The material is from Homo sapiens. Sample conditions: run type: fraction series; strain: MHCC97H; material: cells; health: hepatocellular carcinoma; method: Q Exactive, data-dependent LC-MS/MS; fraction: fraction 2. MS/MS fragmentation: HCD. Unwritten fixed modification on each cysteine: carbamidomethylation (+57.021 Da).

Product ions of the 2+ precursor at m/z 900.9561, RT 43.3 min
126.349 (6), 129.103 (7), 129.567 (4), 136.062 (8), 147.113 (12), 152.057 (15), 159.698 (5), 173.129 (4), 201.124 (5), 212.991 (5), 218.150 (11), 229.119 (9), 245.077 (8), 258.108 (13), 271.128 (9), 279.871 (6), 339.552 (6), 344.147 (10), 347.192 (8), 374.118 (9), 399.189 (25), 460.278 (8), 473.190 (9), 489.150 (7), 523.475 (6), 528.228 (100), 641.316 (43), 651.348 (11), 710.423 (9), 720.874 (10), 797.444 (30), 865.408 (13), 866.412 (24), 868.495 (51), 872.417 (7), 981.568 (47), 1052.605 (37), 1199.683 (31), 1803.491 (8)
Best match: LDDEEFALASHLIEAK, probability 99%
Error: +1.9 ppm | Bonds covered: 13 of 15 | Protein's organism: Homo sapiens | Neutral mass: 1799.898 Da | Order not shown by the fragments: L1-D2, H11-L12
Annotation: y8 (868.50); y9 (981.57); y10 (1052.61); y11 (1199.68); y7 (797.44); y1 (147.11); y2 (218.15); y13-NH3++ (720.87); b3 (344.15); b4 (473.19); b2 (229.12); y6 (710.42); internal DEE (374.12); y3 (347.19); y4 (460.28); internal DE (245.08); internal DDEE (489.15); y1-H2O (129.10); a2 (201.12)